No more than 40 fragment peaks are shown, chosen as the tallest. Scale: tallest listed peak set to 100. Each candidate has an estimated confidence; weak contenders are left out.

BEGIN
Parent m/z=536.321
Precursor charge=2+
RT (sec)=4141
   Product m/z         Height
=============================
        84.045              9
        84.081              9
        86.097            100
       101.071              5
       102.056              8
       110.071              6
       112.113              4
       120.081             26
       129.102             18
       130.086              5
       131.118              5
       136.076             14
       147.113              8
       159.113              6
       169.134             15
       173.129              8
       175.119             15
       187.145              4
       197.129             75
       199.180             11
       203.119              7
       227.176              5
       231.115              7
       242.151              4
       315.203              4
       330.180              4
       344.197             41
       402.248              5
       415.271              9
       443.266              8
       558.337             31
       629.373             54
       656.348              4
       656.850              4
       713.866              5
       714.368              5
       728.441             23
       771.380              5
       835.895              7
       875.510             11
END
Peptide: (+26.02)-LGFVAGVINR (prob. 90%)
Modifications: an acetaldehyde adduct on the N-terminus
Calculated mass: 1070.6237 Da
Explained intensity: 70%
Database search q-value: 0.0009
Observed mass: 1070.627 Da
Order not shown by the fragments: L1-G2, G6-V7, I8-N9
Identified fragments:
mz,ion
86.097,imm L/I
197.129,b2
629.373,y6
344.197,b3
558.337,y5
120.081,imm F
728.441,y7
169.134,a2
175.119,y1
875.510,y8
415.271,a4
443.266,b4
402.248,y3
112.113,a1

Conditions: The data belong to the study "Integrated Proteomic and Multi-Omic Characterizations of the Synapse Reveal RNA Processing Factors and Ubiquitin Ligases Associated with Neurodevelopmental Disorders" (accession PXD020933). The study covers Homo sapiens and Mus musculus. The study maps the composition of the excitatory synapse by proteomics of postsynaptic density (PSD) preparations from human iPSC-derived induced neurons and third-trimester fetal human cortex. It also maps the interactors of the neurodevelopmental disorder proteins CUL3 and DDX3X by immunoprecipitation from adult mouse cortex, with IgG as control. Experimental condition: strain: hiPSC-derived induced neurons; material: induced neurons; time: 3 weeks; extract: postsynaptic density fraction. The protein sample was treated with trypsin for digestion. MS2 spectra: HCD, acquired on Q Exactive.